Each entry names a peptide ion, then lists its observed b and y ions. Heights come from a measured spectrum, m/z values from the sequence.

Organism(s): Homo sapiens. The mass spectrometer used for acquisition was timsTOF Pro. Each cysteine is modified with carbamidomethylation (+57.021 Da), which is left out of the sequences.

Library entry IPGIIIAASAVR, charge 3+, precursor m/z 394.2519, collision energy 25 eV
268.17 [100] <b3>
381.25 [19] <b4>
432.26 [41] <y4>
494.33 [66] <b5>
503.29 [54] <y5>
574.33 [68] <y6>
687.41 [41] <y7>

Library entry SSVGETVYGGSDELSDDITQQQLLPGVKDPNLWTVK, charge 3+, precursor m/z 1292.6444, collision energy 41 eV
347.23 [21] <y3>
460.20 [64] <b5>
561.25 [38] <b6>
660.32 [78] <b7>
677.38 [100] <y12^2>
733.92 [49] <y13^2>
790.46 [27] <y14^2>
823.38 [23] <b8>
854.49 [49] <y15^2>
857.49 [16] <y7>
880.40 [25] <b9>
937.43 [33] <b10>
982.55 [31] <y17^2>
1024.46 [38] <b11>
1033.08 [5] <y18^2>
1100.61 [23] <y9>
1204.64 [42] <y21^2>
1369.22 [26] <y24^2>
1381.61 [19] <b14>
1498.76 [23] <y27^2>

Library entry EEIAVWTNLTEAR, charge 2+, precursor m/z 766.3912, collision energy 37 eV
259.09 [58] <b2>
372.18 [62] <b3>
443.21 [100] <b4>
476.25 [46] <y4>
542.28 [83] <b5>
703.37 [70] <y6>
804.42 [60] <y7>
990.50 [44] <y8>
1089.57 [30] <y9>
1160.61 [36] <y10>

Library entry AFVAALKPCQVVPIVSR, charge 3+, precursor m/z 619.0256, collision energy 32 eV
318.18 [42] <b3>
361.22 [36] <y3>
389.22 [52] <b4>
460.26 [42] <b5>
474.30 [20] <y4>
571.36 [100] <y5>
577.82 [81] <y10^2>
641.87 [74] <y11^2>
670.42 [26] <y6>
733.93 [91] <y13^2>
769.45 [66] <y14^2>
769.49 [15] <y7>
797.46 [18] <b15^2>
818.98 [62] <y15^2>
897.55 [52] <y8>
1154.64 [56] <y10>
1185.64 [15] <b11>

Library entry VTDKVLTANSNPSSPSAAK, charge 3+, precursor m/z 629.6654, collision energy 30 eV
289.19 [30] <y3>
372.70 [63] <y8^2>
376.22 [18] <y4>
379.23 [40] <b7^2>
429.72 [32] <y9^2>
444.25 [21] <b4>
471.77 [46] <b9^2>
473.27 [40] <y5>
515.28 [21] <b10^2>
543.31 [32] <b5>
560.30 [19] <y6>
572.30 [27] <b11^2>
647.34 [9] <y7>
656.40 [36] <b6>
744.39 [100] <y8>
757.45 [17] <b7>
828.48 [26] <b8>
858.43 [24] <y9>
942.53 [29] <b9>
945.46 [21] <y10>
1029.56 [18] <b10>
1143.60 [28] <b11>

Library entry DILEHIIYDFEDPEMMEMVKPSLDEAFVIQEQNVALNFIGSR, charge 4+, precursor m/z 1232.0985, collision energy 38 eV
319.17 [79] <y3>
432.26 [96] <y4>
579.32 [71] <y5>
693.37 [31] <y6>
738.38 [100] <y13^2>
806.45 [74] <y7>
844.46 [48] <y15^2>
877.49 [37] <y8>
1090.60 [24] <y10>
1176.02 [49] <b19^2>

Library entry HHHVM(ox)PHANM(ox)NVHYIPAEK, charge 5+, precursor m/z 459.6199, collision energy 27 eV
275.13 [71] <b2>
329.65 [100] <b5^2>
347.19 [66] <y3>
444.25 [61] <y4>
539.24 [67] <b9^2>
557.33 [34] <y5>
612.76 [48] <b10^2>

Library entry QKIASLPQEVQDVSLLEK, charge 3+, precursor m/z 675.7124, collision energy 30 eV
389.24 [100] <y3>
433.76 [39] <b8^2>
466.26 [80] <y8^2>
498.28 [33] <b9^2>
515.79 [70] <y9^2>
528.31 [72] <b5>
641.40 [20] <b6>
669.36 [53] <b12^2>
688.42 [21] <y6>
692.87 [30] <y12^2>
803.45 [52] <y7>
931.51 [24] <y8>
1030.58 [31] <y9>
1094.62 [14] <b10>

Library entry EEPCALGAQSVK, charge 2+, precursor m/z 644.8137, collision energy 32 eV
532.31 [53] <y5>
589.33 [78] <y6>
702.41 [100] <y7>
773.45 [57] <y8>
933.48 [21] <y9>

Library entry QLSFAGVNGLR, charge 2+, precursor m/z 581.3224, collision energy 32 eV
242.15 [23] <b2>
288.20 [22] <y2>
329.18 [11] <b3>
345.22 [9] <y3>
459.27 [20] <y4>
547.29 [19] <b5>
558.34 [9] <y5>
615.36 [100] <y6>
686.39 [63] <y7>
833.46 [24] <y8>
920.49 [45] <y9>
987.53 [8] <b10>
1033.58 [11] <y10>